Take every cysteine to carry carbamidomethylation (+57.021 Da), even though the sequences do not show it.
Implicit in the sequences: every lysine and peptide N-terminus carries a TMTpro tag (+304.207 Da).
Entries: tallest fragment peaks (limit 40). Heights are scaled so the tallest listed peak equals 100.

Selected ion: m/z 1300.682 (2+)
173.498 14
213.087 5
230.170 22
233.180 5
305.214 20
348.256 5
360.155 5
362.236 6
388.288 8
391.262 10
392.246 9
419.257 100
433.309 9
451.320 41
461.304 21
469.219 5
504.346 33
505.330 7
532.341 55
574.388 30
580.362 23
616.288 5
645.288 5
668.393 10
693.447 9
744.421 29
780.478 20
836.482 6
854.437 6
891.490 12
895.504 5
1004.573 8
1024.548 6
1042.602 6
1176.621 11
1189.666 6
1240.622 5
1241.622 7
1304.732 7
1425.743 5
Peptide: NLPDFLGDLASEEDSIEK
Reliability: 99%
PTMs: only the fixed ones
Calculated mass: 2599.3514 Da
Matched intensity: 69%
Cleavages seen: 13 of 17
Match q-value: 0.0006
Measured neutral mass: 2599.349 Da
Order not shown by the fragments: P3-D4, G7-D8, L9-A10, S11-E12
Fragment assignments:
419.257: b1
532.341: b2
451.320: y1
504.346: a2
744.421: b4
580.362: y2
780.478: y4
305.214: cleaved tag
891.490: b5
1176.621: b8
391.262: a1
693.447: y3
433.309: y1-H2O
1004.573: b6
1241.622: y8 13C
1024.548: y6
1240.622: y8
360.155: internal PDF
895.504: y5
213.087: internal PD
645.288: internal PDFLGD

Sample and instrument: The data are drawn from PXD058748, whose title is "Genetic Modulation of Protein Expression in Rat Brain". The specimen is from Rattus norvegicus. The sample: material: whole brain. The sample was digested using trypsin. Spectra from Orbitrap Fusion, fragmentation method HCD.